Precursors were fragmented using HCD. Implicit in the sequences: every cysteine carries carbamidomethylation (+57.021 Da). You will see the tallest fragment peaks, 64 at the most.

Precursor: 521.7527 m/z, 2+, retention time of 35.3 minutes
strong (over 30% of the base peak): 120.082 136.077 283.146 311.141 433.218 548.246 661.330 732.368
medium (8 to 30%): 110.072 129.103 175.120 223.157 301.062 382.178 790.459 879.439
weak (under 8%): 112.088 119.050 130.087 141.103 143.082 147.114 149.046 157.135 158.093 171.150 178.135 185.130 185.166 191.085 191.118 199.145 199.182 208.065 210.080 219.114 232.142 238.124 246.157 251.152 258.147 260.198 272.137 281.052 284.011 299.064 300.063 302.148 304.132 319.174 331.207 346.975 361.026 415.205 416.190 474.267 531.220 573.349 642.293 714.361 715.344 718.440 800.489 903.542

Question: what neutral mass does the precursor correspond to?
1041.491 Da = 2 × (m/z − 1.00728).

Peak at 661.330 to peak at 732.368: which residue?
A residue mass of 71.037, that of alanine (A), matches the observed gap of 71.038.

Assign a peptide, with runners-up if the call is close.
YFAIDNSGR (confident)

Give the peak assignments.
732.37: y7
283.15: a2
136.08: imm. Y
433.22: y4
120.08: imm. F
548.25: y5
661.33: y6
311.14: b2
175.12: y1
879.44: y8
382.18: b3
416.19: y4-NH3
157.14: int AI-CO
158.09: y1-NH3
531.22: y5-NH3
715.34: y7-NH3
191.12: int FA-CO
219.11: int FA
714.36: y7-H2O
319.17: y3
302.15: y3-NH3
185.13: int AI
112.09: imm. R-NH3
232.14: y2
415.21: y4-H2O

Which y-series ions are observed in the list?
y1, y2, y3, y4, y5, y6, y7 and y8.